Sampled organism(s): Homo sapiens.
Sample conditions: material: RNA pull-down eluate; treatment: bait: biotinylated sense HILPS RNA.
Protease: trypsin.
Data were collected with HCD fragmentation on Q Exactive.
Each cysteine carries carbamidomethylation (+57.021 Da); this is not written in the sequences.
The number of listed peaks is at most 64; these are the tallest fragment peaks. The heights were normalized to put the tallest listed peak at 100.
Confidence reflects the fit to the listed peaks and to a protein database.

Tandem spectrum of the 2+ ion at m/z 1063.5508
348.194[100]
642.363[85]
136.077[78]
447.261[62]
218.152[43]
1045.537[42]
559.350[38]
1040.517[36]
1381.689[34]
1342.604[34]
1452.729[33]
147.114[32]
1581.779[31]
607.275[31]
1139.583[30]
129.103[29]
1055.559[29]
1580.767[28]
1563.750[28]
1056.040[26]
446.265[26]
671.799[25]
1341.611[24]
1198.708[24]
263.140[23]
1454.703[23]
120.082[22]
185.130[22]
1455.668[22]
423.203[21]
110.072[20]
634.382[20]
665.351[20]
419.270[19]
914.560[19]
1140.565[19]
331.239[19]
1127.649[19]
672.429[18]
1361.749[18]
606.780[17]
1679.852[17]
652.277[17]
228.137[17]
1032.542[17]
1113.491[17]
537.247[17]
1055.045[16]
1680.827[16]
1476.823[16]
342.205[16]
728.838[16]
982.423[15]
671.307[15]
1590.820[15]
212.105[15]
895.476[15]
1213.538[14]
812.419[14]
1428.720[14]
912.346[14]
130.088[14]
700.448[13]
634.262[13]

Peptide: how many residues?
Peptide length = 20 residues.

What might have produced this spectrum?
PGGPNNNNYANVELILDIAK, probability 0.99

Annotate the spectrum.
y1 +K: 147.114
y2 +A: 218.152
y3 +I: 331.239
y4 +D: 446.265
y5 +L: 559.350
y6 +I: 672.429
y8 +EL: 914.560
y11 +ANV: 1198.708
y12 +Y: 1361.749
b3 +PGG: 212.105
b5 +PN: 423.203
b6 +N: 537.247
b11: 1113.491
b13 +VE: 1341.611
b14 +L: 1454.703
b16 +IL: 1680.827
y1-H2O: 129.103
y1-NH3: 130.088
b7-NH3: 634.262
b10-NH3: 982.423
precursor-NH3^2+: 1055.045
int. VEL: 342.205
imm Y: 136.077
b13 isotope: 1342.604

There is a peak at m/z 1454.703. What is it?
What appears at m/z 1454.703 is b14, namely the first 14 residues (PGGPNNNNYANVEL), charge 1+.

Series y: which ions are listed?
y1, y2, y3, y4, y5, y6, y8, y11 and y12.